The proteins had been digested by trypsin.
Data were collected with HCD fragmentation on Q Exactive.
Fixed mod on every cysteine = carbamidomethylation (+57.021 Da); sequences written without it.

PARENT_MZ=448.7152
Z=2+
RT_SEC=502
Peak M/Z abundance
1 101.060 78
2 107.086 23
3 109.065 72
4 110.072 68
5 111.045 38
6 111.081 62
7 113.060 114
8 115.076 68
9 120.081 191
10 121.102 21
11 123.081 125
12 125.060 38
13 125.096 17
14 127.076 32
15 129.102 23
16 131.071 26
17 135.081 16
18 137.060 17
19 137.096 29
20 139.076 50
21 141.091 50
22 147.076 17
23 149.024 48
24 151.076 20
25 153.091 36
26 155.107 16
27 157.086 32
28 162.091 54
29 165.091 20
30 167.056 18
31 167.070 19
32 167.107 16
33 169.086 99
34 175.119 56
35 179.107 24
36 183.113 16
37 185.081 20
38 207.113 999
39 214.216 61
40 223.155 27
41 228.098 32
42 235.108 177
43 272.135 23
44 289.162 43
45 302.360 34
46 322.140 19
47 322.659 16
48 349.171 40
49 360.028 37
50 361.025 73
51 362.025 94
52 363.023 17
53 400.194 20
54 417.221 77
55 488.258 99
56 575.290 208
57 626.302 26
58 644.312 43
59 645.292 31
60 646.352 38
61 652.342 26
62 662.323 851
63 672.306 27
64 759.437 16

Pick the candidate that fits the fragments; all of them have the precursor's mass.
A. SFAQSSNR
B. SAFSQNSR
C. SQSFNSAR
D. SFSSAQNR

SFSSAQNR (D). Matched b and y ions by option: 4 for A, 1 for B, 1 for C and 8 for D.

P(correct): 99%
Peak assignments: a2 = 207.113; y6 = 662.323; y5 = 575.290; F immonium = 120.081; b2 = 235.108; y4 = 488.258; y3 = 417.221; y1 = 175.119; y6-H2O = 644.312; y2 = 289.162; y6-NH3 = 645.292; y2-NH3 = 272.135; y3-NH3 = 400.194; b3 = 322.140; y6-H2O^2 = 322.659